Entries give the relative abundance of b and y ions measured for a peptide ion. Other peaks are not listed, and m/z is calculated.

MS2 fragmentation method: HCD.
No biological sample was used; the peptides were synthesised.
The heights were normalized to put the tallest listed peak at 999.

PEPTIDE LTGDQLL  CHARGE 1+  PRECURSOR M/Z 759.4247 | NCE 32
132.102	195	y1+
215.139	448	b2+
387.187	436	b4+
515.246	999	b5+
628.330	459	b6+

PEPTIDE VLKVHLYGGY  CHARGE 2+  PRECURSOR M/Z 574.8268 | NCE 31
182.081	649	y1+
213.160	370	b2+
239.103	360	y2+
289.195	10	b5++
296.124	300	y3+
341.255	80	b3+
345.737	70	b6++
427.268	90	b7++
440.323	140	b4+
455.779	70	b8++
459.187	270	y4+
468.751	390	y8++
484.290	120	b9++
525.293	480	y9++
572.271	160	y5+
577.382	270	b5+
690.466	290	b6+
709.330	340	y6+
808.399	290	y7+
853.529	210	b7+
910.551	70	b8+
936.494	999	y8+
967.572	130	b9+
1049.578	280	y9+

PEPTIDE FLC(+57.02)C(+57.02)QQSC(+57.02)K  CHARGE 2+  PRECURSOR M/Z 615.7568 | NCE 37
147.113	300	y1+
261.160	370	b2+
307.143	559	y2+
394.175	849	y3+
405.665	30	y6++
421.190	150	b3+
485.681	140	y7++
522.234	410	y4+
581.221	10	b4+
650.293	270	y5+
709.280	10	b5+
810.323	689	y6+
970.354	999	y7+
1083.438	110	y8+

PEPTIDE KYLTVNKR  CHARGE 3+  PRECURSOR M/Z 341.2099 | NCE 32
175.119	701	y1+
209.132	32	y3++
258.666	42	y4++
292.166	64	b2+
303.214	330	y2+
309.190	106	y5++
365.732	96	y6++
405.250	117	b3+
417.257	914	y3+
447.264	42	y7++
506.297	96	b4+
516.325	361	y4+
617.373	999	y5+
730.457	234	y6+

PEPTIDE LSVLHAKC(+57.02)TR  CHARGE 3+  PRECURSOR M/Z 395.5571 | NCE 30
175.119	50	y1+
201.123	70	b2+
276.167	20	y2+
300.192	20	b3+
318.168	20	y5++
386.698	849	y6++
436.197	90	y3+
443.240	450	y7++
492.774	230	y8++
536.290	999	y9++
564.292	280	y4+
635.329	619	y5+
772.388	330	y6+
885.472	110	y7+